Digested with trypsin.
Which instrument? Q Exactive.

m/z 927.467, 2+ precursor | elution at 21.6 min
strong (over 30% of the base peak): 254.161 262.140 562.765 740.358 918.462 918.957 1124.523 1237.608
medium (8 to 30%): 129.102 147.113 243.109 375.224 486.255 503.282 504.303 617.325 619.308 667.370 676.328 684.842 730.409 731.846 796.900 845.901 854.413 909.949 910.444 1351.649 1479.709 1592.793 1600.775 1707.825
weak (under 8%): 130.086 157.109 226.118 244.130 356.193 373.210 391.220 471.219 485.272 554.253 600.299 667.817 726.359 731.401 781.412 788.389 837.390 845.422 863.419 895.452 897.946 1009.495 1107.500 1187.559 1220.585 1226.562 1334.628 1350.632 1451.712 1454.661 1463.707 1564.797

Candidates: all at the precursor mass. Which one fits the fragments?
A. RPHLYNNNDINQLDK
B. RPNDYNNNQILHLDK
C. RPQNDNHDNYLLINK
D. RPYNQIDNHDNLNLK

A = RPHLYNNNDINQLDK. Number of matched b and y ions: 29 for A, 11 for B, 5 for C and 5 for D.

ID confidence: 99%
Assigned peaks: y1-H2O (129.102) | y1-NH3 (130.086) | y1 (147.113) | internal NQ (243.109) | y2-H2O (244.130) | b2 (254.161) | y2 (262.140) | internal INQ (356.193) | b3-H2O (373.210) | y3 (375.224) | b3 (391.220) | internal DINQ (471.219) | y4-H2O (485.272) | y4-NH3 (486.255) | y4 (503.282) | b4 (504.303) | b9-NH3++ (554.253) | b9++ (562.765) | y5-NH3 (600.299) | y5 (617.325) | b10++ (619.308) | b5 (667.370) | b11-NH3++ (667.817) | b11++ (676.328) | y6 (730.409) | y6 iso1 (731.401) | b12-NH3++ (731.846) | b12++ (740.358) | b6 (781.412) | b13-NH3++ (788.389) | b13++ (796.900) | b14-NH3++ (845.901) | b14++ (854.413) | b7 (895.452) | p-H2O++ (918.462) | p-NH3++ (918.957) | b8 (1009.495) | b9-NH3 (1107.500) | b9 (1124.523) | y10 (1187.559) | b10-NH3 (1220.585) | b10 (1237.608) | b11-NH3 (1334.628) | y11 (1350.632) | b11 (1351.649) | a12 (1451.712) | y12 (1463.707) | b12 (1479.709) | a13 (1564.797) | b13 (1592.793) | y13 (1600.775) | b14 (1707.825)